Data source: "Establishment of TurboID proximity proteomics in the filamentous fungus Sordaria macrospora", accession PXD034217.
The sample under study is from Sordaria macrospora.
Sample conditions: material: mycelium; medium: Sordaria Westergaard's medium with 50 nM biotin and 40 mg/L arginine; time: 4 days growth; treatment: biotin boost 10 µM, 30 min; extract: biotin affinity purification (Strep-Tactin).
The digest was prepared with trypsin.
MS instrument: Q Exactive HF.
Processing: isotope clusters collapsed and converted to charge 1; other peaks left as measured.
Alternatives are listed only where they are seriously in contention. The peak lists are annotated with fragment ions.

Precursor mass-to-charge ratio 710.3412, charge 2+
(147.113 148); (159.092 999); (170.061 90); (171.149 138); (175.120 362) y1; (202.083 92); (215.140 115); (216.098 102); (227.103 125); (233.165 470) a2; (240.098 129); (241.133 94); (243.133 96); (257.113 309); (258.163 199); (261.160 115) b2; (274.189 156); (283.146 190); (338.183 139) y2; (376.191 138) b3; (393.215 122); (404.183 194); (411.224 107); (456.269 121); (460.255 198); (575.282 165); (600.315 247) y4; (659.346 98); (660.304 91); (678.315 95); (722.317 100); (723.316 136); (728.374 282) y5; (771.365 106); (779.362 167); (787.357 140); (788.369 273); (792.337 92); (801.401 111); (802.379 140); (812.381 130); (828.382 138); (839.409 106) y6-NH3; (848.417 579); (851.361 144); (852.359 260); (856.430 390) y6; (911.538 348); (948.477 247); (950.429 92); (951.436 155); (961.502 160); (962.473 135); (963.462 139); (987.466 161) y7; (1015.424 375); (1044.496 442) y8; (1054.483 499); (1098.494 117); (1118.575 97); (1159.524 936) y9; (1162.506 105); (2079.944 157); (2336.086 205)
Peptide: LFDGMQQYVYR, 99%
Chemical formula: C65H94N16O18S; Calculated mass: 1418.6653 Da; Precursor error: +1.8 ppm; Share of listed intensity explained: 28%; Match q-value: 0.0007; Organism: Sordaria macrospora